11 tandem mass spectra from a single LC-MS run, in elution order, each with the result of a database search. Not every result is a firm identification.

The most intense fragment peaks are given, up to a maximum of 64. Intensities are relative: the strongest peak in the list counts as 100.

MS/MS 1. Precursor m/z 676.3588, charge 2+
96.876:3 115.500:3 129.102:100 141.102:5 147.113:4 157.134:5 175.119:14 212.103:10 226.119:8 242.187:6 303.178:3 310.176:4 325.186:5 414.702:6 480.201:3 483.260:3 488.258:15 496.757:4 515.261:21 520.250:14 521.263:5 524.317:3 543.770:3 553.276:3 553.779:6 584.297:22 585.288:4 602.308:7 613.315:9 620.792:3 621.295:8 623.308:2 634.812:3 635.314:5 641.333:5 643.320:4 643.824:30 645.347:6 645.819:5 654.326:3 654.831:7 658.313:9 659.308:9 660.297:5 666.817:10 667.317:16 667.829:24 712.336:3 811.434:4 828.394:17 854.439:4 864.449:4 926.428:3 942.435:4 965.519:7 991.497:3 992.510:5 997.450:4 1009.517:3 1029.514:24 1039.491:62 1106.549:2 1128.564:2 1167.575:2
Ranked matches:
1) ALKPNPAGN(+0.98)ANQR	95%
Theoretical neutral mass: 1350.7004 Da; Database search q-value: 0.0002
Fragment annotation:
* 157.134 = a2
* 175.119 = y1
* 226.119 = internal-PAG
* 303.178 = y2
* 414.702 = y8^2+
* 488.258 = y4
* 520.250 = y10^2+
* 524.317 = b5
* 584.297 = y11^2+
* 660.297 = y6
* 828.394 = y8
* 864.449 = b9
* 942.435 = y9
* 1039.491 = y10
* 1167.575 = y11

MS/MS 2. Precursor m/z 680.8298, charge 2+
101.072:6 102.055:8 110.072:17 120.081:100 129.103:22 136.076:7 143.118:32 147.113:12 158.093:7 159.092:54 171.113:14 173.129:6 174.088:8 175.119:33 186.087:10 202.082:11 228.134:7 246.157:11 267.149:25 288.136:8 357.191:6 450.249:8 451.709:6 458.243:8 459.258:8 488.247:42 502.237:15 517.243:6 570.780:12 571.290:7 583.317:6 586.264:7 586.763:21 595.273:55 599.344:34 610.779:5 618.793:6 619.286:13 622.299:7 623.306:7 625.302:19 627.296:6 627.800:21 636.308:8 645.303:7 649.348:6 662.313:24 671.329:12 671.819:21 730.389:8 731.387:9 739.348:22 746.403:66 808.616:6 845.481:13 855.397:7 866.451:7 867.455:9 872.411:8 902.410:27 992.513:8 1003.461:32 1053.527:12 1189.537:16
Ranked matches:
1) AVWTYNHPSER at M+1	99%
Theoretical neutral mass: 1358.6367 Da; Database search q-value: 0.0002
Fragment annotation:
* 102.055 = imm(E)
* 110.072 = imm(H)
* 136.076 = imm(Y)
* 143.118 = a2
* 158.093 = y1-NH3
* 159.092 = imm(W)
* 171.113 = b2
* 175.119 = y1
* 288.136 = internal-WT
* 357.191 = b3
* 451.709 = y7^2+
* 458.243 = b4
* 488.247 = y4
* 502.237 = y8^2+
* 586.264 = y9-H2O^2+
* 586.763 = y9-NH3^2+
* 595.273 = y9^2+
* 625.302 = y5
* 671.329 = p-H2O^2+
* 671.819 = p-NH3^2+
* 739.348 = y6
* 872.411 = b7
* 902.410 = y7
* 1003.461 = y8
* 1189.537 = y9

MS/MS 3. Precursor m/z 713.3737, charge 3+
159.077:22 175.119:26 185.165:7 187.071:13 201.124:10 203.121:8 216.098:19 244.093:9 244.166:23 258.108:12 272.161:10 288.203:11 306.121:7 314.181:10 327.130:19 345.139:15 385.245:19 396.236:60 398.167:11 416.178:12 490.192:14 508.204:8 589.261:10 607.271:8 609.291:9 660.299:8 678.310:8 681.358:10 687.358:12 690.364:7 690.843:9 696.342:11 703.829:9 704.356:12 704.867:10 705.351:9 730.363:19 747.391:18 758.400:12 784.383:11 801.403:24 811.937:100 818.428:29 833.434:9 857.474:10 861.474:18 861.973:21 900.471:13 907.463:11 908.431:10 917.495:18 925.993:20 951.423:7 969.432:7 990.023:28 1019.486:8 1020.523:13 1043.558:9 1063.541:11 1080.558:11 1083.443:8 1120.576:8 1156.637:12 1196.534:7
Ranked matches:
1) SAGAEVPFIRPSELSGHSAPK at M+1	90%
Theoretical neutral mass: 2136.0964 Da; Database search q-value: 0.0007
Fragment annotation:
* 159.077 = b2
* 216.098 = b3
* 244.166 = y2
* 258.108 = internal-GAE
* 398.167 = b5-H2O
* 416.178 = b5
* 681.358 = y13-NH3^2+
* 811.937 = y15^2+
* 861.474 = y16^2+
* 861.973 = y16^2+ M+1
* 907.463 = y9-H2O
* 925.993 = y17^2+
* 990.023 = y19^2+

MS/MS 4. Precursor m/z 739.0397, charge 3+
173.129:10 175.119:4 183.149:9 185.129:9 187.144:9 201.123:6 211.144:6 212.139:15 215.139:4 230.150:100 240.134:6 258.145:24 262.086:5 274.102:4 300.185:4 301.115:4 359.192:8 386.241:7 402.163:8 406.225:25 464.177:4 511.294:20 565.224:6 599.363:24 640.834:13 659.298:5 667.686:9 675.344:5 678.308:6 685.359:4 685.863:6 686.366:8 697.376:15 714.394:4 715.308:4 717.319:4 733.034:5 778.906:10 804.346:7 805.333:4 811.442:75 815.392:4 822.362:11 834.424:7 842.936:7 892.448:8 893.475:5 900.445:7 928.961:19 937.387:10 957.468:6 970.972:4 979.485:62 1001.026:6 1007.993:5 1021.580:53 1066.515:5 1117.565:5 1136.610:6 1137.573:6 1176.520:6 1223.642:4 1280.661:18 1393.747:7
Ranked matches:
1) (+57.02)-SLTGDQYLGSDPLPDGRPAAK	60%
Fragment annotation:
* 183.149 = internal-PL-CO
* 187.144 = internal-LT-CO
* 201.123 = y2-NH3
* 211.144 = internal-PL
* 215.139 = internal-LT
* 230.150 = a2
* 240.134 = b2-H2O
* 258.145 = b2
* 274.102 = internal-TGD
* 300.185 = y6^2+
* 301.115 = internal-GDQ
* 359.192 = b3
* 386.241 = y4
* 402.163 = internal-TGDQ
* 406.225 = y8^2+
* 464.177 = internal-GDQY
* 511.294 = y10^2+
* 599.363 = y6
* 640.834 = y13^2+
* 659.298 = b6
* 697.376 = y14^2+
* 714.394 = y7
* 733.034 = p-H2O^3+
* 778.906 = y15^2+
* 804.346 = b7-H2O
* 805.333 = b7-NH3
* 811.442 = y8
* 822.362 = b7
* 834.424 = y16-NH3^2+
* 842.936 = y16^2+
* 900.445 = y17^2+
* 928.961 = y18^2+
* 970.972 = y19-NH3^2+
* 979.485 = y19^2+
* 1021.580 = y10
* 1136.610 = y11
* 1176.520 = b11-H2O
* 1223.642 = y12
* 1280.661 = y13
* 1393.747 = y14

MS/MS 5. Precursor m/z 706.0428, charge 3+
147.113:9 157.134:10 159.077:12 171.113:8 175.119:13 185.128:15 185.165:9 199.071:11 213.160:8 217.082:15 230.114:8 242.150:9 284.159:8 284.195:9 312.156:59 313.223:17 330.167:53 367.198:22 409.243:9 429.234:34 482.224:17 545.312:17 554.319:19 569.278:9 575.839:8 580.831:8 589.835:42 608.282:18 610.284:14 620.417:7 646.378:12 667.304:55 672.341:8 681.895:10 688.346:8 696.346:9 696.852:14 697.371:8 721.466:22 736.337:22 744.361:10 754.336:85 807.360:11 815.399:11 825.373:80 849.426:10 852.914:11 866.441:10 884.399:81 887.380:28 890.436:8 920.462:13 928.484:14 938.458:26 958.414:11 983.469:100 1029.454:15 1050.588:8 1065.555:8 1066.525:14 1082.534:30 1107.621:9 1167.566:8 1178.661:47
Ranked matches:
1) KALPPLTPMTGALASGGAN(+0.98)GYK	99%
Theoretical neutral mass: 2115.1034 Da; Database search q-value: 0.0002
Fragment annotation:
* 147.113 = y1
* 157.134 = internal-AL-CO
* 159.077 = internal-TG
* 185.128 = internal-AL
* 230.114 = internal-TGA
* 242.150 = internal-GAL
* 313.223 = b3
* 367.198 = y3
* 409.243 = internal-PPLT
* 482.224 = y4
* 545.312 = b11-H2O^2+
* 554.319 = b11^2+
* 580.831 = b12-H2O^2+
* 589.835 = b12^2+
* 610.284 = y6
* 620.417 = b6
* 646.378 = b13^2+
* 667.304 = y7
* 681.895 = b14^2+
* 721.466 = b7
* 754.336 = y8
* 807.360 = y9-H2O
* 825.373 = y9
* 938.458 = y10
* 1066.525 = y12
* 1107.621 = b11
* 1167.566 = y13
* 1178.661 = b12

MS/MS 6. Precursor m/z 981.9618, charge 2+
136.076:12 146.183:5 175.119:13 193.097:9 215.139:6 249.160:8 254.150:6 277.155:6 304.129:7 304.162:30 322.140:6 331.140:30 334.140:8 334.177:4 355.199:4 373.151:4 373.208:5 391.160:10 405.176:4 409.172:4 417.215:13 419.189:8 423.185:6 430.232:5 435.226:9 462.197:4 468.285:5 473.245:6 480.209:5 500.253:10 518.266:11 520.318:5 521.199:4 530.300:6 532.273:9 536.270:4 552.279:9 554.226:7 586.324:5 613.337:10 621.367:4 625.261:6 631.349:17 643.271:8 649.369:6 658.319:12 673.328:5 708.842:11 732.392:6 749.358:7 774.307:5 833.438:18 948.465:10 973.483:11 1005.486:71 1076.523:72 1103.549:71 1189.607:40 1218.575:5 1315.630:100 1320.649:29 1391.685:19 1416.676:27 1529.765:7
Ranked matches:
1) (+57.02)-YSTYAMLAGDTSILDER	55%
Fragment annotation:
* 136.076 = imm(Y)
* 175.119 = y1
* 193.097 = a1
* 304.162 = y2
* 391.160 = b3-H2O
* 409.172 = b3
* 419.189 = y3
* 423.185 = internal-STYA
* 532.273 = y4
* 554.226 = b4-H2O
* 625.261 = b5-H2O
* 643.271 = b5
* 732.392 = y6
* 774.307 = b6
* 833.438 = y7
* 948.465 = y8
* 1005.486 = y9
* 1076.523 = y10
* 1189.607 = y11
* 1320.649 = y12
* 1391.685 = y13

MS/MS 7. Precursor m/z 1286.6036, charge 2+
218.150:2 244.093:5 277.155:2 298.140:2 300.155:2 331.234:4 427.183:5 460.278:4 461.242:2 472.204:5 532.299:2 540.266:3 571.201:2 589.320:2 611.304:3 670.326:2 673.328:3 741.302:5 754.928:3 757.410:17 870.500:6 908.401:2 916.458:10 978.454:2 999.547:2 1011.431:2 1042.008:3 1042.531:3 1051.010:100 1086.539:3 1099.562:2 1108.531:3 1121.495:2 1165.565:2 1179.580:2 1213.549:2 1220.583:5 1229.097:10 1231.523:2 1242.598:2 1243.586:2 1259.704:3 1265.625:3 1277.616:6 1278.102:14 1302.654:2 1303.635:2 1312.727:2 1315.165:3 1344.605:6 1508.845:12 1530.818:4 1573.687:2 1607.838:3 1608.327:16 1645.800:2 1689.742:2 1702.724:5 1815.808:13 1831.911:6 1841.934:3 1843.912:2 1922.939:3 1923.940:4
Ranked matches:
1) N(+0.98)QIDPGDGEDRDLFELPAEELAK	98%
Theoretical neutral mass: 2571.1977 Da; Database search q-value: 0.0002
Fragment annotation:
* 218.150 = y2
* 244.093 = b2
* 298.140 = internal-PAE
* 331.234 = y3
* 427.183 = internal-PAEE
* 460.278 = y4
* 472.204 = b4
* 540.266 = internal-PAEEL
* 571.201 = internal-PGDGED
* 589.320 = y5
* 611.304 = internal-PAEELA
* 741.302 = b7
* 757.410 = y7
* 870.500 = y8
* 908.401 = b16^2+
* 916.458 = y16^2+
* 999.547 = y9
* 1042.008 = y19-H2O^2+
* 1051.010 = y19^2+
* 1108.531 = y20^2+
* 1121.495 = b20^2+
* 1213.549 = b22^2+
* 1220.583 = y22-NH3^2+
* 1229.097 = y22^2+
* 1277.616 = p-H2O^2+
* 1278.102 = p-NH3^2+
* 1530.818 = y13
* 1573.687 = b14
* 1702.724 = b15
* 1815.808 = b16
* 1831.911 = y16

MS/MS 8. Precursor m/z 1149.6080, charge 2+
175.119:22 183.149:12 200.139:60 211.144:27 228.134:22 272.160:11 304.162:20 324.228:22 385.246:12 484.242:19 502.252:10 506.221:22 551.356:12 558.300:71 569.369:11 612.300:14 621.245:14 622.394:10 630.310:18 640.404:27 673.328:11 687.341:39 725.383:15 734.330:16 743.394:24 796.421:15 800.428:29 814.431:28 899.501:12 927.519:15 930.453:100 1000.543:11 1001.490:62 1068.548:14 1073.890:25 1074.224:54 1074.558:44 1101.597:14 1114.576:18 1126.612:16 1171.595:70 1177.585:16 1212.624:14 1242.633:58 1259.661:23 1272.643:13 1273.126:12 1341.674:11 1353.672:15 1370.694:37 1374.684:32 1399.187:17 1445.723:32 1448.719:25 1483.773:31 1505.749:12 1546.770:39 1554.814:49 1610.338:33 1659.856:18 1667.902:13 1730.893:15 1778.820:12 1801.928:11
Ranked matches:
1) SLETAQIALQAGLAPVLDSDER at M+1	99%
Theoretical neutral mass: 2296.1911 Da; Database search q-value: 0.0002
Fragment annotation:
* 175.119 = y1
* 304.162 = y2
* 484.242 = b5-H2O
* 502.252 = b5
* 506.221 = y4
* 612.300 = b6-H2O
* 621.245 = y5
* 630.310 = b6
* 725.383 = b7-H2O
* 734.330 = y6
* 743.394 = b7
* 796.421 = b8-H2O
* 814.431 = b8
* 927.519 = b9
* 930.453 = y8
* 1001.490 = y9
* 1114.576 = y10
* 1126.612 = b11
* 1171.595 = y11
* 1242.633 = y12
* 1353.672 = y13-NH3
* 1370.694 = y13
* 1483.773 = y14
* 1554.814 = y15
* 1667.902 = y16

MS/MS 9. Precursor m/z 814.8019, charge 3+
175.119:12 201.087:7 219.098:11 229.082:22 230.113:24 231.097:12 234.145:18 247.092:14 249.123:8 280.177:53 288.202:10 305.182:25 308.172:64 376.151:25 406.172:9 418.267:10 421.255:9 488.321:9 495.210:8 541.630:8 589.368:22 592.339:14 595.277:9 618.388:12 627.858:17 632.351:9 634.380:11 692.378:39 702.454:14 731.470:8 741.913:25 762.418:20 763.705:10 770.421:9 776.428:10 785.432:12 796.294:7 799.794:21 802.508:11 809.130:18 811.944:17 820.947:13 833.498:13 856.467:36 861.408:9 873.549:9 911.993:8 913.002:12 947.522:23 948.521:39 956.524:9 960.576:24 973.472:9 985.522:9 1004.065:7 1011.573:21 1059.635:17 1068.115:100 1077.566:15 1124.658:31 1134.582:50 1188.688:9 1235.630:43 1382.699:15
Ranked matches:
1) H(+57.02)LLGRPPINQAEVSAAISLIASK	75%
2) (+57.02)-HLLGRPPINQAEVSAAISLIASK	15%
The peaks do not settle the modification site.
Fragment annotation for the first candidate:
* 201.087 = internal-AE
* 230.113 = internal-SAA
* 234.145 = y2
* 280.177 = a2
* 305.182 = y3
* 308.172 = b2
* 418.267 = y4
* 421.255 = b3
* 592.339 = b10^2+
* 618.388 = y6
* 627.858 = b11^2+
* 634.380 = b5
* 692.378 = b12^2+
* 731.470 = y7
* 741.913 = b13^2+
* 776.428 = b14-H2O^2+
* 785.432 = b14^2+
* 802.508 = y8
* 809.130 = p-NH3^3+
* 811.944 = b15-H2O^2+
* 820.947 = b15^2+
* 856.467 = b16^2+
* 873.549 = y9
* 913.002 = b17^2+
* 947.522 = b18-H2O^2+
* 956.524 = b18^2+
* 960.576 = y10
* 1004.065 = b19-H2O^2+
* 1011.573 = y20^2+
* 1059.635 = y11
* 1068.115 = y21^2+
* 1124.658 = y22^2+
* 1188.688 = y12

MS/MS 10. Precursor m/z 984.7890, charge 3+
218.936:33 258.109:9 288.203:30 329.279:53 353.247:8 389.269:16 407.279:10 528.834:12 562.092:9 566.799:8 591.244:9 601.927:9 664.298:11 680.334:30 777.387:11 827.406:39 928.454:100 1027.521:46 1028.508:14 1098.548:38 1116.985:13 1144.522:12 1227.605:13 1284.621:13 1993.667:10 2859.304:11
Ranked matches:
1) GYSAWVLGAAEGFDGDAGEAVTFNYDLR at M+1	90%
Theoretical neutral mass: 2950.3410 Da; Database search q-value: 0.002
Fragment annotation:
* 258.109 = internal-AEG
* 288.203 = y2
* 664.298 = b6
* 680.334 = y5
* 777.387 = b7
* 827.406 = y6
* 928.454 = y7
* 1027.521 = y8
* 1098.548 = y9
* 1144.522 = y22^2+
* 1227.605 = y10
* 1284.621 = y11

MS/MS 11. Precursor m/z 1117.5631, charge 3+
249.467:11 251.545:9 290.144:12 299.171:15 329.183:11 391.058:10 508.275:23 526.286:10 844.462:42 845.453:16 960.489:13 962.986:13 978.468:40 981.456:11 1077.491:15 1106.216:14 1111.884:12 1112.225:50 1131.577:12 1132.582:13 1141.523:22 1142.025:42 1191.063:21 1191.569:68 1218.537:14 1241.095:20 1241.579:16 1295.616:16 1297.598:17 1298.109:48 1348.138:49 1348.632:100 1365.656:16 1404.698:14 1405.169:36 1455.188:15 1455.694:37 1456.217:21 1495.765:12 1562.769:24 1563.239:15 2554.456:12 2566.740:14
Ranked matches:
1) QVTLTLTNVVEDEDEVTVAYTAN(+0.98)GANALKDR	85%
Theoretical neutral mass: 3349.6525 Da; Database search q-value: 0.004
Fragment annotation:
* 290.144 = y2
* 299.171 = internal-NAL
* 329.183 = b3
* 526.286 = b5-NH3
* 844.462 = y8
* 1111.884 = p-NH3^3+
* 1131.577 = y11
* 1132.582 = y11 M+1
* 1141.523 = y21^2+
* 1142.025 = y21^2+ M+1
* 1191.063 = y22^2+
* 1297.598 = y24^2+
* 1298.109 = y24^2+ M+1
* 1348.138 = y25^2+
* 1348.632 = y13-NH3
* 1365.656 = y13
* 1404.698 = y26^2+
* 1455.188 = y27^2+
* 1455.694 = y27^2+ M+1

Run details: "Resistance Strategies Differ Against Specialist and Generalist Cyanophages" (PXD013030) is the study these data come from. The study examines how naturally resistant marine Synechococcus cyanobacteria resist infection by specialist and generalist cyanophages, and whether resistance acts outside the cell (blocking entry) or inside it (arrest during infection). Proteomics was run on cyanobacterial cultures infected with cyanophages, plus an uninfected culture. Sample conditions: organism: Synechococcus; treatment: cyanophage infection. The proteins underwent trypsin digestion. Instrument: Q Exactive, HCD.